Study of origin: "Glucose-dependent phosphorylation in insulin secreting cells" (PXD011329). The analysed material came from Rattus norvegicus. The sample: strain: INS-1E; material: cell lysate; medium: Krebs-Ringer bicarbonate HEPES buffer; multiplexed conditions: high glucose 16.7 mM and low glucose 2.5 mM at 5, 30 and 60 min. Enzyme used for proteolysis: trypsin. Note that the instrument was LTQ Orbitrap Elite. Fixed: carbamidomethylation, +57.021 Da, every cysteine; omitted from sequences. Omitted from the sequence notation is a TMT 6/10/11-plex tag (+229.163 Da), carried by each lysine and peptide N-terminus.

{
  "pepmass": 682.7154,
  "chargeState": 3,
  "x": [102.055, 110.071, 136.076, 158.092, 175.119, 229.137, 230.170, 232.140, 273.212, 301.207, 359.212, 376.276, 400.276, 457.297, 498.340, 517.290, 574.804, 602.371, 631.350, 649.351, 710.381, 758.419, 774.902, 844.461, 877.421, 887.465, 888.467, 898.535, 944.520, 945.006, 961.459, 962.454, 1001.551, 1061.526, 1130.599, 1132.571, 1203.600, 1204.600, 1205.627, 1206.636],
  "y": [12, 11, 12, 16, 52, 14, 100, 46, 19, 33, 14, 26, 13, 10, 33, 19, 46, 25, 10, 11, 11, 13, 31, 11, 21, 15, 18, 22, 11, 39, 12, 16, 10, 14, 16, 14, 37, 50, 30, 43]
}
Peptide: EAMKDDITGEPLIR 99%
PTMs: only the fixed ones
Monoisotopic mass: 2045.1233 Da
Mass error: +0.5 ppm
Explained intensity: 41%
Bonds covered: 7 of 13
Protein match: Adenylate kinase 2, mitochondrial (Ak2, P29410)
Residues: 161-174
Protein's organism: Rattus norvegicus
Residues the ladder does not order: A2-D5, T8-G9, P11-I13
Assignments: 102.055 (immonium E); 158.092 (y1-17); 175.119 (y1); 230.170 (cleaved tag); 359.212 (b1); 498.340 (y4); 517.290 (b5^2); 574.804 (b6^2); 631.350 (b7^2); 710.381 (b9^2); 774.902 (b10^2); 844.461 (y13^2); 898.535 (y8); 1130.599 (b6-18)